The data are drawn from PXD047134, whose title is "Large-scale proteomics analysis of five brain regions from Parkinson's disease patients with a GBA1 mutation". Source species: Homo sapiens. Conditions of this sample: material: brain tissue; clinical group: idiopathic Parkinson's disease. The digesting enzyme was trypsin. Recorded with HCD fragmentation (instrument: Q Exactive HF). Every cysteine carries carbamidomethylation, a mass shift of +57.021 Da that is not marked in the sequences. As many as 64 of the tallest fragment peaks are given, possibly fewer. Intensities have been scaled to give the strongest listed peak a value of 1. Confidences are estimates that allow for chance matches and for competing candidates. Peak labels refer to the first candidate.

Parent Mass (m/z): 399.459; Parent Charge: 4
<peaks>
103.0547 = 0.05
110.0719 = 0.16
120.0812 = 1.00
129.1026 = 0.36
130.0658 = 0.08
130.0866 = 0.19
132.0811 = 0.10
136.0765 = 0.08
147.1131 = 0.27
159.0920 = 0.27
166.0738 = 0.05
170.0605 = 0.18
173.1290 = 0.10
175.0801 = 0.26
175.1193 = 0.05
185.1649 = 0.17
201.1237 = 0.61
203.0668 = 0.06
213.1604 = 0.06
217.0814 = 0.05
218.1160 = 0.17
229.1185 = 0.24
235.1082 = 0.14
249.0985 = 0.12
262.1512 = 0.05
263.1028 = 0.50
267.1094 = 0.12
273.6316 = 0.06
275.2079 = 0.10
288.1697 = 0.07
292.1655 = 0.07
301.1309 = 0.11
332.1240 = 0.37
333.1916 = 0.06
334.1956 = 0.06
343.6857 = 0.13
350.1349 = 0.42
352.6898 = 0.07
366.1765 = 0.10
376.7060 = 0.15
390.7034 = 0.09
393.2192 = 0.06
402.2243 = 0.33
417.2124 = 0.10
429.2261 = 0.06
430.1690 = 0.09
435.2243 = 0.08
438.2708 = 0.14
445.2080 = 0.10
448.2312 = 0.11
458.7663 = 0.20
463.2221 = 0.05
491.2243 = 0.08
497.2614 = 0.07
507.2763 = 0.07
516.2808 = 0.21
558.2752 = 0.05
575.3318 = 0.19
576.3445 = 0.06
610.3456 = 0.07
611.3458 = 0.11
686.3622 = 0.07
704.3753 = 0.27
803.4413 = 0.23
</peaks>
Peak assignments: 120.08 is imm. F | 201.12 is int(SL) | 263.10 is b2 | 350.13 is b3 | 332.12 is b3-H2O | 129.10 is y1-H2O | 402.22 is y6(2+) | 704.38 is y5 | 147.11 is y1 | 229.12 is int(DL) | 803.44 is y6 | 516.28 is y8(2+) | 458.77 is y7(2+) | 575.33 is y4 | 130.09 is y1-NH3 | 185.16 is int(LV-CO) | 110.07 is imm. H | 438.27 is y3 | 235.11 is a2 | 343.69 is y5-H2O(2+) | 267.11 is int(EH) | 249.10 is int(EH-H2O) | 301.13 is int(HY) | 173.13 is int(SL-CO) | 445.21 is b4-H2O | 366.18 is int(VEH) | 275.21 is y2 | 430.17 is int(EHY) | 136.08 is imm. Y | 435.22 is a4 | 292.17 is int(YK) | 686.36 is y5-H2O | 507.28 is y8-H2O(2+) | 288.17 is y4(2+) | 352.69 is y5(2+) | 429.23 is int(HYK) | 203.07 is int(DS) | 213.16 is int(LV) | 393.22 is y6-H2O(2+) | 217.08 is int(TD) | 463.22 is b4
Candidate: FDSLTDLVEHYKK
Confidence: near certain
Mods: none | Theoretical neutral mass: 1593.8039 Da | Explained intensity: 77% | Bonds covered: 11 of 12 | Species: Homo sapiens